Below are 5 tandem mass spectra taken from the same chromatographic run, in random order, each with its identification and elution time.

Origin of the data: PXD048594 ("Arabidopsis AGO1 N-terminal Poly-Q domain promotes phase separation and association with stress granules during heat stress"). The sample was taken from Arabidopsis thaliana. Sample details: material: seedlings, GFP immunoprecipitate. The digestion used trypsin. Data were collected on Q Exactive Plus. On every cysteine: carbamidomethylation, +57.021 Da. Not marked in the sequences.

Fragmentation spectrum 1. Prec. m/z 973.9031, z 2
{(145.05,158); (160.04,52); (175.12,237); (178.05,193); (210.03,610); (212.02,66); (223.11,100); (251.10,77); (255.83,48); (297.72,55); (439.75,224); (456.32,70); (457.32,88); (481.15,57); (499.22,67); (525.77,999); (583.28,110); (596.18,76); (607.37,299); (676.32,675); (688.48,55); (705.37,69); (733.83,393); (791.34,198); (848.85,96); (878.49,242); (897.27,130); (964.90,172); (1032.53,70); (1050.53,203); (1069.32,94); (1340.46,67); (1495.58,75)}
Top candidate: SYDDDGEN[Deamidated]GDGVDLYRR
Confidence: near certain, 99%
Fragment assignments:
- y1, 175.12
- y4, 607.37
- y7, 878.49
- y9, 1050.53
- y9 2+, 525.77
- y10 2+, 583.28
- y12 2+, 676.32
- y13 2+, 733.83
- y14 2+, 791.34
- y15 2+, 848.85
- b2, 251.10
- b4, 481.15
- b5, 596.18
- b8, 897.27
- b10, 1069.32
- y5-NH3, 705.37
- y9-H2O, 1032.53
- a2, 223.11
- precursor-H2O 2+, 964.90
Retention time: 79.7 min

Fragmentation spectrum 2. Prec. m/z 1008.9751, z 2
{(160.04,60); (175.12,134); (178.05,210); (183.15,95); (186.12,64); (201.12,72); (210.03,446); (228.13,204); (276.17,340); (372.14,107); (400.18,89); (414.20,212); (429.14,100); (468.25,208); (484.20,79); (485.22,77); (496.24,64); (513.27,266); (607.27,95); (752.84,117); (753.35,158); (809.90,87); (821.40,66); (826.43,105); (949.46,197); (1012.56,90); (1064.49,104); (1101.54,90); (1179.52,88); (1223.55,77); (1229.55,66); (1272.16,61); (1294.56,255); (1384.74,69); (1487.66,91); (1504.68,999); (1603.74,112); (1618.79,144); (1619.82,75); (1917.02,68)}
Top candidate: ADLNVPLDDN[Deamidated]QTITDDTR
Confidence: near certain, 98%
Fragment assignments:
- y1, 175.12
- y2, 276.17
- y5, 607.27
- y7, 821.40
- y8, 949.46
- y9, 1064.49
- y10, 1179.52
- y13, 1504.68
- y13 2+, 752.84
- y14, 1603.74
- b4, 414.20
- b5, 513.27
- b5-NH3, 496.24
- internal LN, 228.13
- y13 2+ M+1, 753.35
Retention time: 103.3 min

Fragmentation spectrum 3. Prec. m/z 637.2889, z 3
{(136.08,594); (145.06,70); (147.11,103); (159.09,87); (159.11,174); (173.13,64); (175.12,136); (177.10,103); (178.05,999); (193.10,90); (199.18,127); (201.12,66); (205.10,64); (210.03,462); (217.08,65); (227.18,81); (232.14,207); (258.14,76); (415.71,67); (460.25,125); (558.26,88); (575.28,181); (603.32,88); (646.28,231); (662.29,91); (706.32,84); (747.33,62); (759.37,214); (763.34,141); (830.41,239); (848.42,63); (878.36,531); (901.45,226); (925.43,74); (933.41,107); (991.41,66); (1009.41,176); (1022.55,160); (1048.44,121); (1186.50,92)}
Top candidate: KAMDEAIAAMN[Deamidated]GMDLDGR
Confidence: near certain, 99%
Fragment assignments:
- y1, 175.12
- y2, 232.14
- y4, 460.25
- y5, 575.28
- y6, 706.32
- y7, 763.34
- y8, 878.36
- y9, 1009.41
- b6, 646.28
- b7, 759.37
- b8, 830.41
- b8 2+, 415.71
- b9, 901.45
- y9-H2O, 991.41
Retention time: 111.9 min

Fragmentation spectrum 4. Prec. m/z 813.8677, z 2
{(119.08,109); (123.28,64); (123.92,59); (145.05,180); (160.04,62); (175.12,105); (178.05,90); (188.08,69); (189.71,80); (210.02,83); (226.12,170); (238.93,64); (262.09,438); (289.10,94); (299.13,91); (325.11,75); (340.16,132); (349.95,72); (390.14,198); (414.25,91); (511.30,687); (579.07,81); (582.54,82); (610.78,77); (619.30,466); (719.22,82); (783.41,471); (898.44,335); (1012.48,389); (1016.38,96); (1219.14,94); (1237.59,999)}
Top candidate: TCQPQNN[Deamidated]GSGAPPAAR
Confidence: near certain, 99%
Fragment assignments:
- y1, 175.12
- y4, 414.25
- y5, 511.30
- y9, 783.41
- y10, 898.44
- y11, 1012.48
- y13, 1237.59
- y13 2+, 619.30
- b2, 262.09
- b3, 390.14
- y13-NH3 2+, 610.78
- internal QP, 226.12
- internal CQ, 289.10
- internal PQN, 340.16
Retention time: 35.1 min

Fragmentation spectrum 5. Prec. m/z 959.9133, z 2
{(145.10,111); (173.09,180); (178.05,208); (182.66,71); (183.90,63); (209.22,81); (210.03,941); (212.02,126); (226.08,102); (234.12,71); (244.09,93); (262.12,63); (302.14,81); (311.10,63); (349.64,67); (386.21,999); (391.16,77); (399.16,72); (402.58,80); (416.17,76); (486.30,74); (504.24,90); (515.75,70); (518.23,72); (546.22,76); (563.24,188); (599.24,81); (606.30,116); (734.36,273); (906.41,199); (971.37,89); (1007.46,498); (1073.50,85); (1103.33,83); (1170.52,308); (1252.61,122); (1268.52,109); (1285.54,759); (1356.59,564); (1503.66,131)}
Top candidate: TAENFAN[Deamidated]YTGDQGYPGGR
Confidence: near certain, 99%
Fragment assignments:
- y4, 386.21
- y6, 606.30
- y7, 734.36
- y9, 906.41
- y10, 1007.46
- y11, 1170.52
- y12, 1285.54
- y13, 1356.59
- y14, 1503.66
- b2, 173.09
- b3, 302.14
- b5, 563.24
- y12-NH3, 1268.52
- b5-NH3, 546.22
- a2, 145.10
- internal EN-H2O, 226.08
- internal NF-CO, 234.12
- internal EN, 244.09
- internal NF, 262.12
- internal ENF, 391.16
Retention time: 85.8 min